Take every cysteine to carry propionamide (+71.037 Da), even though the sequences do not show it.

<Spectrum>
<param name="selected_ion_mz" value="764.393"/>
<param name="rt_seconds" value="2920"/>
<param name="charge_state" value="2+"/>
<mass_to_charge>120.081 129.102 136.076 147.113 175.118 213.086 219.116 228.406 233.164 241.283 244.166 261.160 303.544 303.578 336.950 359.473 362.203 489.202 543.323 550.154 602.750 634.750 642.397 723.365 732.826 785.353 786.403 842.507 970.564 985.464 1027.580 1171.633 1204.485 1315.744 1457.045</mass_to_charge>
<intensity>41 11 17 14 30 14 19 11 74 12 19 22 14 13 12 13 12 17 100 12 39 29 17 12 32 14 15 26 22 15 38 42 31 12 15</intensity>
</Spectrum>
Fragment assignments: 175.118 is y1; 213.086 is b2; 543.323 is y5; 642.397 is y6; 842.507 is y8; 970.564 is y10; 985.464 is b12; 1027.580 is y11; 1171.633 is y13
Call: DPGSGSGGASLVPAVTR 0.99
Modifications: none
Formula: C63H106N20O24
Intensity explained: 36%
Bond coverage: 8 of 16
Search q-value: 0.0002
From protein: Solute carrier family 26 member 1 (SLC26A1, A0A3Q1M3P2)
Species: Bos taurus
Precursor neutral mass: 1526.771 Da
Stretches of unproven order: D1-P2, G3-S4, G5-S6, G8-A9, S10-L11, P13-T16

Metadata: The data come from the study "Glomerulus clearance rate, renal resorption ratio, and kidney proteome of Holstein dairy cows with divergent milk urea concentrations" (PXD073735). Taxonomy: Bos taurus. Experimental condition: strain: German Holstein; material: kidney cortex and medulla; medium: total mixed ration, 15% crude protein. Protein cleavage by trypsin. What were the spectra measured on? Q Exactive HF.